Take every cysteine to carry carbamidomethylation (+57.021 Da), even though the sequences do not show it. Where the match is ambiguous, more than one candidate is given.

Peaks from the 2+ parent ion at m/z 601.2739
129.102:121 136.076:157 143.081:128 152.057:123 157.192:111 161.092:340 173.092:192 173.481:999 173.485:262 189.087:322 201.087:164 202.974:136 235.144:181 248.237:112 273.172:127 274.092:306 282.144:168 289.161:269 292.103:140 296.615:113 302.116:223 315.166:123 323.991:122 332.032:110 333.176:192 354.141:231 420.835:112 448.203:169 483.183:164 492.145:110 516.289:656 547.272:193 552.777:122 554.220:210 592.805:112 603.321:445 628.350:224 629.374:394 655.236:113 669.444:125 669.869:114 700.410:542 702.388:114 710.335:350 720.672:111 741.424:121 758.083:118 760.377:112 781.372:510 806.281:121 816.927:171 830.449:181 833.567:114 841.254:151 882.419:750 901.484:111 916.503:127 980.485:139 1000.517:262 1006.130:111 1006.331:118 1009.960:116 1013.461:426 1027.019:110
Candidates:
1. TSMTAYVDEGK [very high]
Calculated mass: 1200.5333 Da; Mass error: -0.0 ppm; Matched intensity: 28%; Bonds covered: 7 of 10; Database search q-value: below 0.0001; Protein match: Ysc84 actin-binding domain-containing protein (CHLRE_12g541600v5, A8IYW5); Organism: Chlamydomonas reinhardtii; Observed mass: 1200.533 Da
Fragment matches: {"129.102": "y1-H2O+", "136.076": "immonium Y", "161.092": "a2+", "189.087": "b2+", "302.116": "b3-H2O+", "315.166": "y3-H2O+", "333.176": "y3+", "448.203": "y4+", "547.272": "y5+", "710.335": "y6+", "781.372": "y7+", "882.419": "y8+", "1013.461": "y9+"}
Likely co-fragmented peptide: EAGGGEALGGLGGR, charge 2, m/z 600.80; its peaks: b2+ 201.087, y3+ 289.161, y6+ 516.289, y7+ 629.374, y8+ 700.410, y12+ 1000.517

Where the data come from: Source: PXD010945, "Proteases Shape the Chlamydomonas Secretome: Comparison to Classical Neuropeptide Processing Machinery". Sample organism: Chlamydomonas reinhardtii. Experimental condition: material: soluble secretome of mating gametes; extract: SDS-PAGE gel slice, tryptic digest. The digestion used trypsin. The instrument was Orbitrap Fusion, and the fragmentation method was HCD.